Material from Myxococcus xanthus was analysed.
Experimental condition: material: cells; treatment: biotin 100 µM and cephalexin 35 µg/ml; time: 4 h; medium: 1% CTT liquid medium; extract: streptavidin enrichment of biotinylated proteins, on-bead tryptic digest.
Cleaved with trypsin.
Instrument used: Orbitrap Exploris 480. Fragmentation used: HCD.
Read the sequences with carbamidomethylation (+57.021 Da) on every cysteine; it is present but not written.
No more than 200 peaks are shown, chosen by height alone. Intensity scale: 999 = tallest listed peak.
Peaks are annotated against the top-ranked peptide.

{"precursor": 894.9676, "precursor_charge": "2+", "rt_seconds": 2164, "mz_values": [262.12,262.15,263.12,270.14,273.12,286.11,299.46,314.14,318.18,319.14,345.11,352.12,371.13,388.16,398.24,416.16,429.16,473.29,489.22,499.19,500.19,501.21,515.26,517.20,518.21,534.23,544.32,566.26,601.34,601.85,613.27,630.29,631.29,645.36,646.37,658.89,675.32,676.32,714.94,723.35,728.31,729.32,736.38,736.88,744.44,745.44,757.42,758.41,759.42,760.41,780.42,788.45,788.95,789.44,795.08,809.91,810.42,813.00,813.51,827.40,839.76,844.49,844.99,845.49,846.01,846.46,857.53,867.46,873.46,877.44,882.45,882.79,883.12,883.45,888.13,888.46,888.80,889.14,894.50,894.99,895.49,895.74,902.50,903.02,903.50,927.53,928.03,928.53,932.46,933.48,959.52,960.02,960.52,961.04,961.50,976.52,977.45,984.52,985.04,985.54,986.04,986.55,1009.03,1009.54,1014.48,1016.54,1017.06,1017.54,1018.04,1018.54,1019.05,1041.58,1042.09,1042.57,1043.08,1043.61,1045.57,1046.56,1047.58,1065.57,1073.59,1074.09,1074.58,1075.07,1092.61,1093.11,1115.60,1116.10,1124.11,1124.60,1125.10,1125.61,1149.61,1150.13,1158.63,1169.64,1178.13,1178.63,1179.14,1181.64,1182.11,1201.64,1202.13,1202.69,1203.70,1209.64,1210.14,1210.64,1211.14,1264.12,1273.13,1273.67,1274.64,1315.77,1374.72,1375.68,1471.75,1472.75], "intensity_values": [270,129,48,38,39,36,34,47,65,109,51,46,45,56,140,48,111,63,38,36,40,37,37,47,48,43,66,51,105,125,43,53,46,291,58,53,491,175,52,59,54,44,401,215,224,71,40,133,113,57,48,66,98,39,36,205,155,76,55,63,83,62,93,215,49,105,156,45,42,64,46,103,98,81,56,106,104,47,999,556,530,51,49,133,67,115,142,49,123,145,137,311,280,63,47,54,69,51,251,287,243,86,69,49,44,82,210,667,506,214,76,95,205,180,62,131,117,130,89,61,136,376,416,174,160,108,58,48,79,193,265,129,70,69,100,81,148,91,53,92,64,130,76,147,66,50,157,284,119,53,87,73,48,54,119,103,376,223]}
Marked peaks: y13^2 (736.38), y13 (1471.75), y6 (645.36), y7 (744.44), y13 isotope (1472.75), y13^2 isotope (736.88), y14^2 (809.91), y8 (857.53), y14^2 isotope (810.42), y9 (1043.61), y12 (1374.72), y10 (1158.63), y11 (1273.67), y7 isotope (745.44), y5 (544.32), b3 (318.18), y4 (473.29), y6 isotope (646.37), b7-18 (728.31), b7-18 isotope (729.32)
ID: GIFPTDDWLVTAGIQR (confidence 99%)
Elemental formula: C82H125N21O24; Calculated mass: 1787.9206 Da; Precursor error: +0.0 ppm; Bond coverage: 11 of 15; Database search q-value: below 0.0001; Organism: Myxococcus xanthus; Measured neutral mass: 1787.921 Da